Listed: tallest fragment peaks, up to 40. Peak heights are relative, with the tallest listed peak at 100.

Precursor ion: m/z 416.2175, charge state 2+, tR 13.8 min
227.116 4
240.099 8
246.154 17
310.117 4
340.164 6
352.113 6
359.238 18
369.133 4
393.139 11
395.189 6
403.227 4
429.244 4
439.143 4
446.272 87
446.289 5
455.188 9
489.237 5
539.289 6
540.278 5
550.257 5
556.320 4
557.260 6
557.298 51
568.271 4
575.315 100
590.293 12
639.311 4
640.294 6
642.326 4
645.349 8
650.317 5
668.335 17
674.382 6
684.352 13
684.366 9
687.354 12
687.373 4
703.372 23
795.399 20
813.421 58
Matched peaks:
y5: 575.315
y4: 446.272
y5-H2O: 557.298
y6: 703.372
y3: 359.238
y2: 246.154
b4-H2O: 455.188
b2-NH3: 240.099
b6-NH3: 640.294
b6-H2O: 639.311
y4-NH3: 429.244
b5-H2O: 568.271
Putative IDs:
1. QQESLAR (99%)
Elemental formula: C33H58N12O13
Calculated mass: 830.4246 Da
Error: -5.0 ppm
Bond coverage: 5 of 6
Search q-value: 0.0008
Source protein: 2-oxoisovalerate dehydrogenase subunit alpha, mitochondrial (BCKDHA, P12694)
Position in protein: 423-429
Residues the ladder does not order: A6-R7

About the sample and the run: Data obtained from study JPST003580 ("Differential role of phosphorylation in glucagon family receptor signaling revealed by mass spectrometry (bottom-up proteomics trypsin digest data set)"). The material is from Homo sapiens. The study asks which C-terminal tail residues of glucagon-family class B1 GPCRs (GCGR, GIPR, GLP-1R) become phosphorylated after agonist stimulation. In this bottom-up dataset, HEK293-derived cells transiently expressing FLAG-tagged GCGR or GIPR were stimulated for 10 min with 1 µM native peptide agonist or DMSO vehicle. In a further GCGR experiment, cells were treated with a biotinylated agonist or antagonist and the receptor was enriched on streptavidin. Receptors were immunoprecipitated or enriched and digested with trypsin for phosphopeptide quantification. Recorded for this sample: strain: FreeStyle 293-F; material: cells; treatment: biotinylated GCGR agonist; dose: 1 µM; time: 10 min. enzyme=trypsin.